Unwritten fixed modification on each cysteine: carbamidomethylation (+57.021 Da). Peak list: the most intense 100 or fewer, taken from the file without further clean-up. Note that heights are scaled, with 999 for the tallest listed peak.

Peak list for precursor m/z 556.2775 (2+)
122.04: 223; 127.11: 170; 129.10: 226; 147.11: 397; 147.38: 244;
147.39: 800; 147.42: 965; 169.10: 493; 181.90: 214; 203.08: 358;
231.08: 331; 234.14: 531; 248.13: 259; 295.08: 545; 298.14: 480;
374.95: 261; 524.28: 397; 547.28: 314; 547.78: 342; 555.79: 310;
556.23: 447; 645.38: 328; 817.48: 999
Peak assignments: 147.11 y1 +K | 234.14 y2 +S | 817.48 y8 | 295.08 b2 +M(ox)M(ox) | 129.10 y1-H2O | 231.08 b2-CH4SO | 524.28 precursor-CH4SO++
Possible sequences: {"M(ox)M(ox)TALNALSK": 0.90}
Theoretical neutral mass: 1110.5413 Da
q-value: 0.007
Observed mass: 1110.540 Da
Residues whose order the peaks leave open: T3-L8

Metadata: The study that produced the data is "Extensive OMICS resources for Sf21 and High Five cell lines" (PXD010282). Species listed for the study: Spodoptera frugiperda and Trichoplusia ni. Recorded for this sample: strain: High Five; material: cells; extract: tryptic peptides, high pH reversed-phase prefractionated; method: MaxQuant Andromeda peak list, HCD FTMS. The protein sample was treated with trypsin for digestion. The peak lists were processed by MaxQuant, which moves fragments of known charge to their 1+ m/z.